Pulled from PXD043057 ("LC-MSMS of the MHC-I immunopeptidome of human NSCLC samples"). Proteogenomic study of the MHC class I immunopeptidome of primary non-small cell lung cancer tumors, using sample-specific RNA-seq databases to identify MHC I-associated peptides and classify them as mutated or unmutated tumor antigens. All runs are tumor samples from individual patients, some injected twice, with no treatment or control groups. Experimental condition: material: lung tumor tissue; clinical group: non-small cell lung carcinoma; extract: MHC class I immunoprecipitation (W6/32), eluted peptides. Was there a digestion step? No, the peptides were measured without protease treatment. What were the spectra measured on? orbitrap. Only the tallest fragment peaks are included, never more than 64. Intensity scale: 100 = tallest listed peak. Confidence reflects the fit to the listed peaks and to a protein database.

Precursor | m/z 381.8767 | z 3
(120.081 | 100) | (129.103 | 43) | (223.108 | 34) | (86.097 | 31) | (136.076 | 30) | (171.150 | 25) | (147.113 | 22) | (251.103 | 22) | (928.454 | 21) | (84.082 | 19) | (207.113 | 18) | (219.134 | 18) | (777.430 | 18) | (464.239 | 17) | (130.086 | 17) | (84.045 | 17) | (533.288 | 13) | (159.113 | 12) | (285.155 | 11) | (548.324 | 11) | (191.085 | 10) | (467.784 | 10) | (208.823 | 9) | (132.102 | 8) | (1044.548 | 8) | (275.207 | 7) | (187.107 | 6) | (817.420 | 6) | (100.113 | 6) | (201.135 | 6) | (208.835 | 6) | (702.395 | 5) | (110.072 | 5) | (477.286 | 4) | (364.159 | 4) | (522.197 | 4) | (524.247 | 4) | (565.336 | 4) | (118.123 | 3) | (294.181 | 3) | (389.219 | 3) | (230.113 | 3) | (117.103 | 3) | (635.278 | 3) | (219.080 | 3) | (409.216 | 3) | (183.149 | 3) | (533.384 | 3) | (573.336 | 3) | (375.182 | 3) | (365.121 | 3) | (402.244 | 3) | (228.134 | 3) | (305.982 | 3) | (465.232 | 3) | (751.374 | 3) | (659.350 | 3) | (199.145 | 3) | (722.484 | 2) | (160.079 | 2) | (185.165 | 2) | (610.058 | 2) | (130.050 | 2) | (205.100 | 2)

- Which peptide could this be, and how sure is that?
  VVQDHSALFK
Conf.: 0.99
Competing matches: none in contention

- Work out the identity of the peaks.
  immonium F 120.081, y1-H2O 129.103, immonium L/I 86.097, a2 171.150, y1 147.113, y8-NH3 928.454, immonium K-NH3 84.082, y8-H2O++ 464.239, y1-NH3 130.086, immonium Q-NH3 84.045, y9 1044.548, y7 817.420, y6 702.395, immonium H 110.072, y5 565.336, y2 294.181, y7++ 409.216, b2 199.145